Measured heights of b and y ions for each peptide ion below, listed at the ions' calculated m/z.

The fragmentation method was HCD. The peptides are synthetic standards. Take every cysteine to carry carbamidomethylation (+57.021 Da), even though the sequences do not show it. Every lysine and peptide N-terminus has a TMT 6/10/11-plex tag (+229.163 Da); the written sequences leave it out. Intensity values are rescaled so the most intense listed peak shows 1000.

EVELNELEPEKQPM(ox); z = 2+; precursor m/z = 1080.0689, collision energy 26
(263.106,200) [y2]
(458.281,100) [b2]
(587.324,100) [b3]
(700.408,100) [b4]
(884.990,200) [b11^2+]
(943.493,100) [b6]
(949.020,1000) [b12^2+]
(974.518,400) [y6]
(1056.578,100) [b7]
(1185.620,300) [b8]

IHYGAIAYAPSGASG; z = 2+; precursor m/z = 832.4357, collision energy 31
(163.071,70) [y2]
(234.108,10) [y3]
(291.130,30) [y4]
(343.254,60) [b1]
(378.162,50) [y5]
(475.215,880) [y6]
(478.282,1000) [b7^2+]
(480.313,150) [b2]
(546.252,170) [y7]
(559.813,380) [b8^2+]
(595.332,320) [b9^2+]
(643.377,90) [b3]
(687.374,20) [b11^2+]
(700.398,80) [b4]
(715.885,30) [b12^2+]
(771.435,300) [b5]
(794.920,10) [b14^2+]
(884.519,320) [b6]
(955.556,420) [b7]
(1118.620,490) [b8]
(1189.657,650) [b9]

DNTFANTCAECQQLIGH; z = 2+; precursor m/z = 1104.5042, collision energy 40
(156.077,1000) [y1]
(213.098,730) [y2]
(326.182,150) [y3]
(345.197,290) [b1]
(439.266,40) [y4]
(459.240,160) [b2]
(560.288,360) [b3]
(707.356,520) [b4]
(778.393,450) [b5]
(892.436,380) [b6]
(993.484,190) [b7]
(1153.515,140) [b8]
(1224.552,110) [b9]
(1353.594,140) [b10]

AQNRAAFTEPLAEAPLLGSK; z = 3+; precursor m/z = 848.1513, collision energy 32
(301.207,30) [b1]
(350.209,30) [b4^2+]
(376.276,120) [y1]
(385.727,10) [b5^2+]
(421.246,20) [b6^2+]
(422.279,350) [y6^2+]
(429.266,10) [b2]
(457.797,80) [y7^2+]
(463.308,160) [y2]
(494.780,30) [b7^2+]
(520.329,760) [y3]
(545.304,60) [b8^2+]
(609.825,510) [b9^2+]
(633.413,410) [y4]
(658.351,230) [b10^2+]
(662.906,50) [y11^2+]
(714.893,390) [b11^2+]
(746.497,120) [y5]
(750.412,420) [b12^2+]
(814.933,1000) [b13^2+]
(843.550,880) [y6]
(850.452,920) [b14^2+]
(898.978,50) [b15^2+]
(914.587,150) [y7]
(955.520,120) [b16^2+]
(988.553,10) [b7]
(1012.062,60) [b17^2+]
(1040.573,10) [b18^2+]
(1043.630,70) [y8]
(1089.600,10) [b8]
(1114.667,60) [y9]
(1218.643,90) [b9]
(1227.751,10) [y10]
(1324.804,50) [y11]
(1428.780,10) [b11]
(1628.859,10) [b13]
(1699.896,20) [b14]

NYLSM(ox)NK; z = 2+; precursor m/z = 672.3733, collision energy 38
(344.213,1000) [b1]
(376.276,390) [y1]
(490.319,360) [y2]
(507.276,890) [b2]
(620.361,670) [b3]
(707.393,350) [b4]
(724.386,100) [y4]
(837.470,50) [y5]
(854.428,20) [b5]
(968.471,20) [b6]
(1000.534,30) [y6]

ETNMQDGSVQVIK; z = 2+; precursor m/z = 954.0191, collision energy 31
(359.213,340) [b1]
(376.276,1000) [y1]
(460.260,150) [b2]
(489.360,560) [y2]
(574.303,280) [b3]
(588.428,290) [y3]
(705.344,260) [b4]
(716.487,340) [y4]
(815.555,140) [y5]
(833.402,290) [b5]
(902.587,90) [y6]
(948.429,960) [b6]
(959.609,870) [y7]
(1005.451,120) [b7]
(1092.483,260) [b8]
(1191.551,260) [b9]
(1202.694,190) [y9]
(1319.610,360) [b10]
(1333.735,90) [y10]
(1418.678,290) [b11]
(1447.778,100) [y11]
(1531.762,280) [b12]
(1548.825,150) [y12]

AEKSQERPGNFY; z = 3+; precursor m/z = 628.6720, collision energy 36
(182.081,326) [y1]
(301.207,304) [b1]
(329.150,348) [y2]
(394.258,348) [b3^2+]
(430.250,478) [b2]
(437.774,261) [b4^2+]
(501.803,674) [b5^2+]
(566.324,1000) [b6^2+]
(597.267,522) [y5]
(644.375,261) [b7^2+]
(721.412,130) [b9^2+]
(727.883,457) [y10^2+]
(753.368,543) [y6]
(778.433,283) [b10^2+]
(792.404,522) [y11^2+]
(882.410,174) [y7]
(1010.469,196) [y8]
(1097.501,500) [y9]
(1131.641,109) [b6]

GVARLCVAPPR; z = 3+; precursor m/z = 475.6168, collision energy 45
(175.119,1000) [y1]
(185.116,51) [y3^2+]
(272.172,347) [y2]
(287.192,326) [b1]
(307.203,367) [b4^2+]
(363.745,184) [b5^2+]
(369.224,633) [y3]
(386.260,745) [b2]
(440.262,602) [y4]
(443.760,847) [b6^2+]
(457.297,459) [b3]
(484.777,10) [y8^2+]
(493.294,357) [b7^2+]
(520.295,41) [y9^2+]
(528.813,245) [b8^2+]
(539.330,306) [y5]
(569.829,10) [y10^2+]
(613.398,20) [b4]
(699.361,326) [y6]
(726.482,20) [b5]
(812.445,245) [y7]
(886.513,51) [b6]
(968.546,20) [y8]
(985.581,31) [b7]
(1056.619,10) [b8]

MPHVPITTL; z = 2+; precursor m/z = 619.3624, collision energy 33
(132.102,10) [y1]
(233.150,110) [y2]
(334.197,160) [y3]
(347.699,670) [b4^2+]
(361.211,260) [b1]
(396.225,330) [b5^2+]
(447.281,10) [y4]
(452.767,390) [b6^2+]
(458.263,30) [b2]
(503.291,90) [b7^2+]
(544.334,400) [y5]
(553.815,30) [b8^2+]
(595.322,570) [b3]
(643.403,20) [y6]
(694.391,1000) [b4]
(904.528,40) [b6]
(1005.575,10) [b7]

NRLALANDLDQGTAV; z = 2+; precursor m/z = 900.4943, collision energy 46
(118.086,60) [y1]
(189.123,100) [y2]
(344.213,100) [b1]
(491.803,180) [b7^2+]
(500.314,180) [b2]
(549.317,1000) [b8^2+]
(605.859,50) [b9^2+]
(613.398,40) [b3]
(663.372,280) [b10^2+]
(684.435,80) [b4]
(727.402,20) [b11^2+]
(797.519,60) [b5]
(868.557,60) [b6]
(982.600,60) [b7]
(1097.626,220) [b8]
(1325.737,60) [b10]